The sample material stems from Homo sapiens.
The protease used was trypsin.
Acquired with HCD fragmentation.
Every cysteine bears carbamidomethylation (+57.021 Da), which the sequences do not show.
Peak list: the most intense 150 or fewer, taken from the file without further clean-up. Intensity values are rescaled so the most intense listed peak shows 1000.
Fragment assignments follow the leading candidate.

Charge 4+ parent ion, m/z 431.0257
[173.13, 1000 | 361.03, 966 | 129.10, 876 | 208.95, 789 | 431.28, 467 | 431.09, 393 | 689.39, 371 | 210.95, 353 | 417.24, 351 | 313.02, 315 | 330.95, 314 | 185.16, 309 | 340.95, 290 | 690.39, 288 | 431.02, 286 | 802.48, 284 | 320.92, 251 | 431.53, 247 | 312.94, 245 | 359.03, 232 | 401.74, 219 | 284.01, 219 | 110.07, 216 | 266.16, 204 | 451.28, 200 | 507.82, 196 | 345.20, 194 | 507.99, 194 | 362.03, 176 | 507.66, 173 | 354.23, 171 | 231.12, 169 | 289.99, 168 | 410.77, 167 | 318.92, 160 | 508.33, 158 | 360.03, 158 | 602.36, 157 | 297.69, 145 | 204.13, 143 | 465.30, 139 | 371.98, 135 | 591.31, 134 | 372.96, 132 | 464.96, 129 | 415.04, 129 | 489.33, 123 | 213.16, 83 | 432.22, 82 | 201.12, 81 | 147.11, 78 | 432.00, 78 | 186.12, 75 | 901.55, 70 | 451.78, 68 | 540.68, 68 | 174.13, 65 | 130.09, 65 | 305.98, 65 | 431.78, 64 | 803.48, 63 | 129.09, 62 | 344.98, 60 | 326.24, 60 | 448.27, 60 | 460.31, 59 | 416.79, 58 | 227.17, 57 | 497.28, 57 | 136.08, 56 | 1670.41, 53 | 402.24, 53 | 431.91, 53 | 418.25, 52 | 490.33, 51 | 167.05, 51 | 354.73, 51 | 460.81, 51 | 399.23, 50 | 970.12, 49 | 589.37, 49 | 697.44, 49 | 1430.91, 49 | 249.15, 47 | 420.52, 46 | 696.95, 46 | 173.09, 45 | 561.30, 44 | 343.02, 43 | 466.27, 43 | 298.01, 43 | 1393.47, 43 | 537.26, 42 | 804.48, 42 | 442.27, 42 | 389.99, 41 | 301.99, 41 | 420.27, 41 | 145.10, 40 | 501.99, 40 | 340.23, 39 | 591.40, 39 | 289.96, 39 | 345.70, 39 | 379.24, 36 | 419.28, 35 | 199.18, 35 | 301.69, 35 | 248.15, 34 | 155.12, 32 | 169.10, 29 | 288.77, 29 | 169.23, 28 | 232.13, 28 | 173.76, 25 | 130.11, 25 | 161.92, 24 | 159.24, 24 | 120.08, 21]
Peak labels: 110.07: immonium H, 129.10: y1-H2O+, 130.09: y1-NH3+, 130.11: y1-H2O+ isotope, 147.11: y1+, 173.13: a2+, 174.13: a2+ isotope, 186.12: y2-H2O+, 201.12: b2+, 204.13: y2+, 297.69: b5++, 301.69: y7++, 326.24: int(ILV), 345.20: y8++, 345.70: y8++ isotope, 354.23: b6++, 354.73: b6++ isotope, 401.74: y9++, 402.24: y9++ isotope, 410.77: b7++, 417.24: y5+, 418.25: y5+ isotope, 419.28: y13+++, 431.02: precursor++++, 431.28: precursor++++ isotope, 431.53: precursor++++ 2nd isotope, 431.78: precursor++++ 3rd isotope, 442.27: y10-H2O++, 448.27: b4-H2O+, 451.28: y10++, 451.78: y10++ isotope, 460.31: b8++, 460.81: b8++ isotope, 464.96: y14+++, 465.30: y14+++ isotope, 466.27: b4+, 507.66: y15+++, 507.82: y11++, 507.99: y15+++ isotope, 508.33: y15+++ 2nd isotope, 540.68: y16+++, 602.36: y7+, 689.39: y8+, 690.39: y8+ isotope, 696.95: y14++, 697.44: y14++ isotope, 802.48: y9+, 803.48: y9+ isotope, 804.48: y9+ 2nd isotope, 901.55: y10+
Ranking: {"TVKHKILVLSGKGGVGK": "99%"}
Modifications: none
Theoretical neutral mass: 1720.0723 Da
Source protein: Cytosolic Fe-S cluster assembly factor NUBP1 (NUBP1, P53384)
Protein positions: 52-68
Organism: Homo sapiens
Observed mass: 1720.074 Da
Stretches of unproven order: G11-K12, G13-V15